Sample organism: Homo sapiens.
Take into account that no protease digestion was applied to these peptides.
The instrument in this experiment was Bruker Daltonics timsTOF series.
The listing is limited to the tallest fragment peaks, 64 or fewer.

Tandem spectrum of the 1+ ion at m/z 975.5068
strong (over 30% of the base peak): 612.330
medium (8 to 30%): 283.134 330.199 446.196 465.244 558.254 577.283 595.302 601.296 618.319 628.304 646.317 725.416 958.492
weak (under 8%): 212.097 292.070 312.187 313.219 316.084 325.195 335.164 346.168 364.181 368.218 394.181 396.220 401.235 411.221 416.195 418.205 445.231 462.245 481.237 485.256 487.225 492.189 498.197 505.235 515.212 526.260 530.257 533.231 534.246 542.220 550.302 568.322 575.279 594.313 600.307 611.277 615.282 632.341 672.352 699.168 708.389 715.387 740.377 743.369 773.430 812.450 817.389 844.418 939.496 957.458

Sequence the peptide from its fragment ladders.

The 1+ precursor ion, m/z 975.5068, has neutral mass 974.500 Da.

y ladder (C-terminus first), start = water + proton (19.018):
y? 330.199: +311.181 = an unresolved gap
y? 401.235: +71.036 = A
y? 612.330: +211.095 = tentatively N + P, order unknown
y? 725.416: +113.086 = L/I
y? 812.450: +87.034 = S
Between the last y ion and the whole peptide (MH+): 163.06 = Y

The b series goes from the N-terminus, and its starting value is a proton (1.007):
b? 364.181: +363.174 = an unresolved gap
b? 575.279: +211.098 = tentatively N + P, order unknown
b? 646.317: +71.038 = A
b? 743.369: +97.052 = P
b? 844.418: +101.049 = T
(MH+ - H2O) less the final b ion: 113.08 = L/I

The steps fix YSL[211.098]APTL, where a mass stands for residues that they leave open. I and L are not distinguished.

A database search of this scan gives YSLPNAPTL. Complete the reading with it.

The gap of 211.098 is PN, calculated 211.096.
Whole peptide: calculated 974.507 Da, measured 974.500.

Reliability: 99%
Labelled peaks: 283.13 [int(PNA)] | 312.19 [y3-H2O] | 330.20 [y3] | 364.18 [b3] | 396.22 [int(LPNA)] | 401.24 [y4] | 481.24 [int(PNAPT)] | 558.25 [b5-NH3] | 575.28 [b5] | 594.31 [y6-H2O] | 595.30 [y6-NH3] | 612.33 [y6] | 618.32 [a6] | 628.30 [b6-H2O] | 646.32 [b6] | 708.39 [y7-NH3] | 725.42 [y7] | 743.37 [b7] | 812.45 [y8] | 844.42 [b8] | 958.49 [parent-NH3]